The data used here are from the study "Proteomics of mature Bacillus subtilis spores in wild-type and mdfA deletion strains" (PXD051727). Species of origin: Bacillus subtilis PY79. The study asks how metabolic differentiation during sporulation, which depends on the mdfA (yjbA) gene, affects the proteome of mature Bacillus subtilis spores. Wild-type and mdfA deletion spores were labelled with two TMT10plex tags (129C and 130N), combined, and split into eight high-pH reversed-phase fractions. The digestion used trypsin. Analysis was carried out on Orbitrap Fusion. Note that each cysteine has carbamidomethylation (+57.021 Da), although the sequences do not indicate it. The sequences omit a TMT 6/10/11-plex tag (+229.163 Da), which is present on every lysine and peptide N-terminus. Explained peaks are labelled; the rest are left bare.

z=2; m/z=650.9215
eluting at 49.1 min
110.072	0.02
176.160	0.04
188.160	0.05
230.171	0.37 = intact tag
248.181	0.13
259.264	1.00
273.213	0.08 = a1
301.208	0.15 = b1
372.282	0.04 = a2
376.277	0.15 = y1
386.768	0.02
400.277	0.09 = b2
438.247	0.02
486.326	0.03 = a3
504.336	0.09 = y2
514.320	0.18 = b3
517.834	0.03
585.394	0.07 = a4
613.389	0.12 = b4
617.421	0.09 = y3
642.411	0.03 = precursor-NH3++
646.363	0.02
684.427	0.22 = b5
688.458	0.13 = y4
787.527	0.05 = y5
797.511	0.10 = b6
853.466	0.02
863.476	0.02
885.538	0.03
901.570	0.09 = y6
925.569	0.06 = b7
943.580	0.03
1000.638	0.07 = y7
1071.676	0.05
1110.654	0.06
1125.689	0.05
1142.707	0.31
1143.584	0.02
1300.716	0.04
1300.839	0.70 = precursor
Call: AVNVALQK
Reliability: 99%
Close rivals: none
Calculated mass: 1299.8280 Da | Explained intensity: 60% | Backbone bonds with an ion: 7 of 7 | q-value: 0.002 | Protein match: Stage V sporulation protein AD (spoVAD, P40869) | Protein's organism: Bacillus subtilis | Observed mass: 1299.828 Da | Peptide ends: one end was not made by the enzyme | Order taken from the database: none